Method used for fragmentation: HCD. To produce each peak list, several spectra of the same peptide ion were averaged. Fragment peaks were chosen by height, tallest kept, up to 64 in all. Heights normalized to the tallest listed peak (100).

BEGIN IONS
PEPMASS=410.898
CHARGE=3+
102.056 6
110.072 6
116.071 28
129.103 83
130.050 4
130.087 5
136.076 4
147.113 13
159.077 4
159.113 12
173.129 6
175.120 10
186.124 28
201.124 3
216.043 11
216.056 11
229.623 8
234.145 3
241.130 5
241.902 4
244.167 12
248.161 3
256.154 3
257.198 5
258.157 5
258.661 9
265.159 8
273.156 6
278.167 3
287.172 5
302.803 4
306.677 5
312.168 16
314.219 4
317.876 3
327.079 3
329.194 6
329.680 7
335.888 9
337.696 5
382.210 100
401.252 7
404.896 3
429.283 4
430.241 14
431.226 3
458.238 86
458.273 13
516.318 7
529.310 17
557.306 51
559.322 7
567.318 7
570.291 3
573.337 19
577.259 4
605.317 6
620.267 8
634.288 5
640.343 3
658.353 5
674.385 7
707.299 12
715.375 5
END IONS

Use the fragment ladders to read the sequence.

At charge 3+, a precursor m/z of 410.898 gives a neutral mass of 1229.672 Da.

y series, C-terminal residue first, counted from water plus a proton (19.018):
y1 116.071: +97.053 = P
y2 244.167: +128.096 = K
y4 429.283: +185.116 = a gap, perhaps G + K
y5 516.318: +87.035 = S
y6 573.337: +57.019 = G
y7 674.385: +101.048 = T
Intact peptide (MH+) less the final y ion: 556.29 = a gap, left open

With a proton (1.007) as the starting point, the b ladder from the N-terminus reads:
b2 258.157: +257.150 = a gap, perhaps E + K, or R + T
b3 329.194: +71.037 = A
b4 458.238: +129.044 = E
b5 557.306: +99.068 = V
b6 658.353: +101.047 = T
b7 715.375: +57.022 = G

The steps fix (257.150 Da)AEVTGS(185.116 Da)KP, where a mass stands for residues that they leave open.

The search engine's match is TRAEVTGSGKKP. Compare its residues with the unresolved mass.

257.150 Da is TR, whose residues add up to 257.149.
185.116 Da is GK, whose residues add up to 185.116.
Its calculated mass is 1229.673 Da, and the precursor gives 1229.672.

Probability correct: 99%
Ions assigned: 102.06: immonium E; 116.07: y1; 229.62: b4(2+); 241.13: b2-17; 244.17: y2; 258.16: b2; 258.66: y5(2+); 273.16: internal-SGK; 278.17: y6-18(2+); 287.17: y6(2+); 312.17: b3-17; 314.22: internal-GKK; 329.19: b3; 329.68: b6(2+); 337.70: y7(2+); 401.25: internal-SGKK; 404.90: p-18(3+); 429.28: y4; 430.24: a4; 458.24: b4; 516.32: y5; 529.31: a5; 557.31: b5; 573.34: y6; 640.34: b6-18; 658.35: b6; 674.39: y7; 715.38: b7